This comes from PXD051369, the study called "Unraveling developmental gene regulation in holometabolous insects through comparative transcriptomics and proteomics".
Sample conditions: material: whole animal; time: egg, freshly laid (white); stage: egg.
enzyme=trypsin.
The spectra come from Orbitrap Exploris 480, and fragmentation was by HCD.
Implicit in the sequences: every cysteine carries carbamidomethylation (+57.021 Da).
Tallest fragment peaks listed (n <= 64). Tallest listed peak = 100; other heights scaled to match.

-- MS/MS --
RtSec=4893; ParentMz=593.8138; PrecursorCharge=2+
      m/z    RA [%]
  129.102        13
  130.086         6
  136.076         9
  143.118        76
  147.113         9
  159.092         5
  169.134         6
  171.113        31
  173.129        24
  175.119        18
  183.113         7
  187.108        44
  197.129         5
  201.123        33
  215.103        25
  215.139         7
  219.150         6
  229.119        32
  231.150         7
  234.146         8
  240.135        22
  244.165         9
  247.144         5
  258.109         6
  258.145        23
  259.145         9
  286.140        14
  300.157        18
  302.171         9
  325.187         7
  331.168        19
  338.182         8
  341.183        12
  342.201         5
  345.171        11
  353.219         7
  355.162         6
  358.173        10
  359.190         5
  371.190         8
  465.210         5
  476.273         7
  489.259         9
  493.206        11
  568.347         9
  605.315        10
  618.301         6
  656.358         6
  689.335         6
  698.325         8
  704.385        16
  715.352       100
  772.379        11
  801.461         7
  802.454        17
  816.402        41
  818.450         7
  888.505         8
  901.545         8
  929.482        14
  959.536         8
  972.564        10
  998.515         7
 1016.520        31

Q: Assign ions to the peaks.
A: a(2) 143.118, imm(W) 159.092, b(2) 171.113, internal IS-CO 173.129, y(1) 175.119, internal IS-H2O 183.113, internal LT-H2O 197.129, internal IS 201.123, internal LT 215.139, b(3)-H2O 240.135, internal EQ 258.109, b(3) 258.145, internal SLT 302.171, b(4)-H2O 353.219, internal PEQ 355.162, y(3) 489.259, y(4) 618.301, y(5)-NH3 698.325, y(5) 715.352, y(6) 816.402, y(7) 929.482, y(8)-H2O 998.515, y(8) 1016.520

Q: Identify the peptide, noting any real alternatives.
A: GISLTPEQWR
Match confidence: high, 99%
Other candidates: none close

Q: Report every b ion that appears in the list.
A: b2 and b3.

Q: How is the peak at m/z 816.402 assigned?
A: The annotation at m/z 816.402 is y(6), which stands for the last 6 residues (TPEQWR), charge 1+.

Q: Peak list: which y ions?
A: y1, y3, y4, y5, y6, y7 and y8.

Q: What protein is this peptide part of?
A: Transcriptional coactivator p15 (PC4) C-terminal domain-containing protein (A0A8R2QW73), residues 87 to 96 (other genes whose proteins hold it: 1).